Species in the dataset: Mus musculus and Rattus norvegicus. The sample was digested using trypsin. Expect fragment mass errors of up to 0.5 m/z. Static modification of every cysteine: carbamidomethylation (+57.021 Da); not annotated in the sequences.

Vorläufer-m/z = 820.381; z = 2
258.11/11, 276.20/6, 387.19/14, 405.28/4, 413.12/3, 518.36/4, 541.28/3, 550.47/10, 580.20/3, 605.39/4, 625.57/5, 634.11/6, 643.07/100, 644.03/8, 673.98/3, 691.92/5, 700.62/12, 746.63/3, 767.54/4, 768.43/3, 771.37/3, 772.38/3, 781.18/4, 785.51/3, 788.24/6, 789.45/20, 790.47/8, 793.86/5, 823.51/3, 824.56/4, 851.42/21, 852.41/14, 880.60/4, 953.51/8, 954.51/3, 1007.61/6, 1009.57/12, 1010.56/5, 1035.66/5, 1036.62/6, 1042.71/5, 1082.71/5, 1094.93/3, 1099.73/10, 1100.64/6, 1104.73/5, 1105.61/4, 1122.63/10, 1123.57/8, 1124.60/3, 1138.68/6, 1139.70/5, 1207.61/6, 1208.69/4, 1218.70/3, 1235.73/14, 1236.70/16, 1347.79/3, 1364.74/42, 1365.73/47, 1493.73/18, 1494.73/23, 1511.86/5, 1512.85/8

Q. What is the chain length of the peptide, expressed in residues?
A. Number of residues: 15.

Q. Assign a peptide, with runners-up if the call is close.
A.
1. (pyro)-QEDGQGPRPSSIEEK, probability 99%

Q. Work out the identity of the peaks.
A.
643.07 → y12++
1364.74 → b13
851.42 → b8
789.45 → y7
1493.73 → b14
1235.73 → b12
852.41 → b8 isotope
700.62 → y13++
550.47 → y10++
1122.63 → b11
1099.73 → y10
790.47 → y7 isotope
1123.57 → b11 isotope
276.20 → y2
1100.64 → y10 isotope
1007.61 → a10
1104.73 → b11-H2O
1511.86 → y14-NH3
1035.66 → b10
1082.71 → y10-NH3
1042.71 → y9
405.28 → y3
518.36 → y4
605.39 → y5
413.12 → b4
823.51 → a8
1347.79 → b13-NH3
541.28 → b5
1218.70 → b12-NH3

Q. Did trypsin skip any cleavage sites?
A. Count: 0.

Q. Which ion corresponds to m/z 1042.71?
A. m/z: 1042.71 | Ion: y9 | Description: the last 9 residues (PRPSSIEEK), charge 1+

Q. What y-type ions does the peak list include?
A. y2, y3, y4, y5, y7, y9, y10, y12 and y13.